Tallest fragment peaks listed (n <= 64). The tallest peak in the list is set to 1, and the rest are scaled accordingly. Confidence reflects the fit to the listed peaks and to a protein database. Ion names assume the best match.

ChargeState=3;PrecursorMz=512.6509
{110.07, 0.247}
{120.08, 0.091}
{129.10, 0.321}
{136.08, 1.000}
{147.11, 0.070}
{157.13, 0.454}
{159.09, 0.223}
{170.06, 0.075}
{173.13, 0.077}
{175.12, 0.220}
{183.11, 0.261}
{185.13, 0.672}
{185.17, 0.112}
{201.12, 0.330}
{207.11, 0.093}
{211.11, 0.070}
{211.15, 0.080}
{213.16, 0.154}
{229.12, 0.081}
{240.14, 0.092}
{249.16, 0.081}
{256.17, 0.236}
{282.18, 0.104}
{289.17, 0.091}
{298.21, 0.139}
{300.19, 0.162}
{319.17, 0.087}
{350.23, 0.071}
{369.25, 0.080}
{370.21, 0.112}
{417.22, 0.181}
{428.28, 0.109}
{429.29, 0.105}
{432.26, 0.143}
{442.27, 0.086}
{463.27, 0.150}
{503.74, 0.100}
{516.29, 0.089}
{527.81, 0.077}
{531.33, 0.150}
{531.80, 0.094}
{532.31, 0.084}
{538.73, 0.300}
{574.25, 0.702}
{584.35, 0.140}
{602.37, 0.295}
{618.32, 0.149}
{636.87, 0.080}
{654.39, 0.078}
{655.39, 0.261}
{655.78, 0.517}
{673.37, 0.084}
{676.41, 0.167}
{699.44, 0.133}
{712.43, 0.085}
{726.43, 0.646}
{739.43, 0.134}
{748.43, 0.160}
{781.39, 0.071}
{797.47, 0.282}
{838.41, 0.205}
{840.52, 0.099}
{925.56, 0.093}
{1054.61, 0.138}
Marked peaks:
y1 +R 175.12
y3 +GG 289.17
y4 +Q 417.22
y5 +V 516.29
y7 +PL 726.43
y8 +A 797.47
y9 +K 925.56
y9++ 463.27
y10 +E 1054.61
y10++ 527.81
y11++ +I 584.35
y13++ +AI 676.41
b2 +LA 185.13
b3 +A 256.17
b4 +I 369.25
a2 157.13
internal APL 282.18
internal AII 298.21
internal IEKA 442.27
Proposed peptides:
  LAAIIEKAPLVQGGR (confidence 99%)
Calculated monoisotopic mass: 1534.9195 Da; Intensity explained: 34%; Bond coverage: 11 of 14; From protein: Cobalt-precorrin-7 (C15)-methyltransferase [decarboxylating]/trimethylsulfonium-tetrahydrofolate N-methyltransferase (DEACI_2573, A0A8S0WGH9); Protein's organism: Acididesulfobacillus acetoxydans; Order not shown by the fragments: L1-A2, P9-L10

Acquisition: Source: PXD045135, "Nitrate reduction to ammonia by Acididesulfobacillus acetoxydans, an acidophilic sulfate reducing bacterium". Derived from Acididesulfobacillus acetoxydans. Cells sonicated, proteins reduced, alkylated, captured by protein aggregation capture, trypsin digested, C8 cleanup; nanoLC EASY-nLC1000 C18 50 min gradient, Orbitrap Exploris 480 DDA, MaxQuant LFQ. Conditions of this sample: strain: DSM 29876; material: cells; medium: anoxic basal medium with glycerol and yeast extract; time: mid-exponential phase; treatment: nitrate as electron acceptor (20 mM nitrate). Digestion: trypsin. Instrument used: Orbitrap Exploris 480. Fragmentation used: HCD.